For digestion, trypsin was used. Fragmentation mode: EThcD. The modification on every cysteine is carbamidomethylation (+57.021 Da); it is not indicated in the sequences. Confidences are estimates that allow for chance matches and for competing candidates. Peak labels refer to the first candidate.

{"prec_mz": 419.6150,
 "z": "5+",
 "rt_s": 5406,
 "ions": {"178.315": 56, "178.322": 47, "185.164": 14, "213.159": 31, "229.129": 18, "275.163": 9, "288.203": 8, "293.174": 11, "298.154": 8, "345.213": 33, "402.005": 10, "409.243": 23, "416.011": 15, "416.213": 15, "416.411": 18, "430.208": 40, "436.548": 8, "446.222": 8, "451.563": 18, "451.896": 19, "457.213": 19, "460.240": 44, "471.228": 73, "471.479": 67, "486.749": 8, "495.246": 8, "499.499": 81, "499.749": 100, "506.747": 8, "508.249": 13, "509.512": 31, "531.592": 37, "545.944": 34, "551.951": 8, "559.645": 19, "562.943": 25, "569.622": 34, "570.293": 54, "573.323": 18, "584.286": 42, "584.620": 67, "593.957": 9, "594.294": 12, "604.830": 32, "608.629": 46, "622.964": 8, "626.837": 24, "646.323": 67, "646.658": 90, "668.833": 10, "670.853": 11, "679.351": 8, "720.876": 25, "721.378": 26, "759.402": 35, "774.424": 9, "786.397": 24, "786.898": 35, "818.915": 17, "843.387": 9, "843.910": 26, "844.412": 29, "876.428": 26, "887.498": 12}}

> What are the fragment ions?
y2 +LR at 288.20; y7++ at 430.21; y8++ +L at 486.75; y11+++ +KDH at 451.56; z3 +HLR at 409.24; z7 at 843.39; z11++ at 668.83; z11+++ at 446.22; z12+++ +W at 508.25; z13+++ +L at 545.94; z14+++ +D at 584.29; b2 +VL at 213.16; c3 +VLD at 345.21; c4 +D at 460.24; c5 +L at 573.32; c6 +W at 759.40; c7 +K at 887.50; c9++ +DH at 570.29; c10++ +L at 626.84; c12++ +ST at 720.88; c13++ +M at 786.40; c14++ +D at 843.91; c14+++ at 562.94; c15+++ +H at 608.63; c16+++ +L at 646.32; a2 at 185.16; p-H2O^5 at 416.01; p-NH3^5 at 416.21; p-NH3^5 13C at 416.41; y11+++ 13C at 451.90; z14+++ 13C at 584.62; c16+++ 13C at 646.66; c12++ 13C at 721.38; c13++ 13C at 786.90; c14++ 13C at 844.41

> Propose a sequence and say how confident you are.
VLDDLWKDHLSTMDHLR
Est. probability: 99%
Other contenders: -